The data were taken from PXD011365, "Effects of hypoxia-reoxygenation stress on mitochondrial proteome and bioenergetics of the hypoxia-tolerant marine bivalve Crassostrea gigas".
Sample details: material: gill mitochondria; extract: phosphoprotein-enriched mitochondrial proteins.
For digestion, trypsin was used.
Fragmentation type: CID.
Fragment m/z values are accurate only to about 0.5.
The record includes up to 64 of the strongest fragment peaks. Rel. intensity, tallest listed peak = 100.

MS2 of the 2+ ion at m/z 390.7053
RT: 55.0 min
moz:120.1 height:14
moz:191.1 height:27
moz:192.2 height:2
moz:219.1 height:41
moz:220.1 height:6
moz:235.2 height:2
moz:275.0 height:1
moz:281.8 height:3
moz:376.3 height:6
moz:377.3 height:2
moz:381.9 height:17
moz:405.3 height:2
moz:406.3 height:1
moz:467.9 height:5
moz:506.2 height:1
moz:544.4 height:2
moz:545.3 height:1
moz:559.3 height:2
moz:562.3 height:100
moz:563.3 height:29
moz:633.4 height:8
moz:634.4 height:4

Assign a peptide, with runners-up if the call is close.
FAWTAGK
Est. probability: 99%

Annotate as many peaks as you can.
191.1 [a2], 219.1 [b2], 281.8 [y5++], 376.3 [y4], 381.9 [precursor-H2O++], 405.3 [b3], 506.2 [b4], 544.4 [y5-H2O], 562.3 [y5], 563.3 [y5 13C], 633.4 [y6]